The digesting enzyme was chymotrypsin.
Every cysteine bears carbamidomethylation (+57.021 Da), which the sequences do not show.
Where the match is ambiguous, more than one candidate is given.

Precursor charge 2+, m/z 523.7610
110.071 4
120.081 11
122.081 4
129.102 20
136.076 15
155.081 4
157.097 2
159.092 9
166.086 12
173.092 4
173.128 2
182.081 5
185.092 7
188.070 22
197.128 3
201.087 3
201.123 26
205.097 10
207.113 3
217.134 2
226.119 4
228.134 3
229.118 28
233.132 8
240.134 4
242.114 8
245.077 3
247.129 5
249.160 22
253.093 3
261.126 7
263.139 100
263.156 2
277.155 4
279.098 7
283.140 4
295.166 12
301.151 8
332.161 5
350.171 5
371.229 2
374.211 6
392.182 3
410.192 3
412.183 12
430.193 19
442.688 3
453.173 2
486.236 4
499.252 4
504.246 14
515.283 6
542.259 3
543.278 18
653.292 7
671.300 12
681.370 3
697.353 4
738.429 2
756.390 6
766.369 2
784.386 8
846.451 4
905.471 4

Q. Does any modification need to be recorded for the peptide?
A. No.

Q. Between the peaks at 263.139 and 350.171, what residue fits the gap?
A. Spacing 87.032 -> serine (S), residue mass 87.032.

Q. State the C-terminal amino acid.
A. Phenylalanine, symbol F.

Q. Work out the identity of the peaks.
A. 166.09 = y1 +F, 263.14 = y2 +P, 350.17 = y3 +S, 504.25 = y5 +PG, 301.15 = b3 +GDK, 430.19 = b4 +E, 543.28 = b5 +I, 697.35 = b7 +PG, 784.39 = b8 +S, 332.16 = y3-18, 486.24 = y5-18, 283.14 = b3-18, 412.18 = b4-18, 766.37 = b8-18, 515.28 = a5, 756.39 = a8, 155.08 = int(PG), 157.10 = int(SP-28), 185.09 = int(SP), 242.11 = int(PGS), 371.23 = int(KEI), 120.08 = immonium F

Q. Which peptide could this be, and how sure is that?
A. GDKEIPGSPF
Confidence: 99%
Runners-up: none in contention